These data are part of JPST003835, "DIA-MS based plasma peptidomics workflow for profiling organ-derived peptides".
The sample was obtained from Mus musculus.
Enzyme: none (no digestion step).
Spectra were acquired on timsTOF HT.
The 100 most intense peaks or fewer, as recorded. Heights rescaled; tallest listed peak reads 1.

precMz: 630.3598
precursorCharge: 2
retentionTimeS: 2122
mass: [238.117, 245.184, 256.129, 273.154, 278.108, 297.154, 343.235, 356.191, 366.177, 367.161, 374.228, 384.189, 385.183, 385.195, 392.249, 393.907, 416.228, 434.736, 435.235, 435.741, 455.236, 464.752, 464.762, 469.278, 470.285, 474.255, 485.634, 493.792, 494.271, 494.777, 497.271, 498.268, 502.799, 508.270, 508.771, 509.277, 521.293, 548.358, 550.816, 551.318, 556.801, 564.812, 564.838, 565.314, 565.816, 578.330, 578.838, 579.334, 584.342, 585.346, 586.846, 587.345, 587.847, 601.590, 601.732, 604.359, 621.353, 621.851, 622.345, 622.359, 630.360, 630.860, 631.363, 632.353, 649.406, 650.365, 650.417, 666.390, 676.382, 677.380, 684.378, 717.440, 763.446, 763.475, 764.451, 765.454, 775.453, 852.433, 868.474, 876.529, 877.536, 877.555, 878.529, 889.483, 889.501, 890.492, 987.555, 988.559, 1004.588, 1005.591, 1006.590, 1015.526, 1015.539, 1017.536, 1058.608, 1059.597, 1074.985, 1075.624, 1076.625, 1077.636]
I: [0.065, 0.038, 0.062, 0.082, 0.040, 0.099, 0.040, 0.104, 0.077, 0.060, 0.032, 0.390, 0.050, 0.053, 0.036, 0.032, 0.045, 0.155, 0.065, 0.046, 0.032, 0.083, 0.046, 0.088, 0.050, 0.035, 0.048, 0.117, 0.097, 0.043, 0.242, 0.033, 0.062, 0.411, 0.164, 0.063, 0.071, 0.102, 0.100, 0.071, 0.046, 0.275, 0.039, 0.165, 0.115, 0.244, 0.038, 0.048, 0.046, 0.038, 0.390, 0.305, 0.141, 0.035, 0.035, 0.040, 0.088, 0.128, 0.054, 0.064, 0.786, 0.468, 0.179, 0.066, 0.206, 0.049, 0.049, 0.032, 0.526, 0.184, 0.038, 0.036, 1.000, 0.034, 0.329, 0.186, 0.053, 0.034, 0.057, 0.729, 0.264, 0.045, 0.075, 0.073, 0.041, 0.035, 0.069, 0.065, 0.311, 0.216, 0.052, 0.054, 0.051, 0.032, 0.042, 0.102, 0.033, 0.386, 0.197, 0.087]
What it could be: {"SPAQINTRFLL": "secure, 99%"}
Modifications: none
Theoretical neutral mass: 1258.7034 Da
Precursor error: +1.3 ppm
Cleavages seen: 10 of 10
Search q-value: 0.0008
Precursor neutral mass: 1258.705 Da
Order not fixed by the main ion series: none
Peak labels: [(245.184, "y2"), (392.249, "y3"), (548.358, "y4"), (649.406, "y5"), (763.446, "y6"), (876.529, "y7"), (1004.588, "y8"), (502.799, "y8^2+"), (1075.624, "y9"), (586.846, "y10^2+"), (256.129, "b3"), (384.189, "b4"), (497.271, "b5"), (868.474, "b8"), (434.736, "b8^2+"), (1015.526, "b9"), (508.270, "b9^2+"), (564.812, "b10^2+"), (987.555, "y8-17"), (493.792, "y8-18^2+"), (1058.608, "y9-17"), (578.330, "y10-17^2+"), (238.117, "b3-18"), (366.177, "b4-18"), (367.161, "b4-17"), (356.191, "a4"), (469.278, "a5"), (621.353, "p-18^2+"), (621.851, "p-17^2+"), (630.360, "p^2+"), (297.154, "int. PAQ"), (385.195, "b4 iso1"), (435.235, "b8^2+ iso1"), (435.741, "b8^2+ iso2"), (470.285, "a5 iso1"), (508.771, "b9^2+ iso1"), (509.277, "b9^2+ iso2"), (565.314, "b10^2+ iso1"), (565.816, "b10^2+ iso2"), (587.345, "y10^2+ iso1"), (587.847, "y10^2+ iso2"), (630.860, "p^2+ iso1"), (631.363, "p^2+ iso2"), (764.451, "y6 iso1"), (765.454, "y6 iso2"), (877.536, "y7 iso1"), (988.559, "y8-17 iso1"), (1005.591, "y8 iso1"), (1006.590, "y8 iso2"), (1076.625, "y9 iso1"), (1077.636, "y9 iso2")]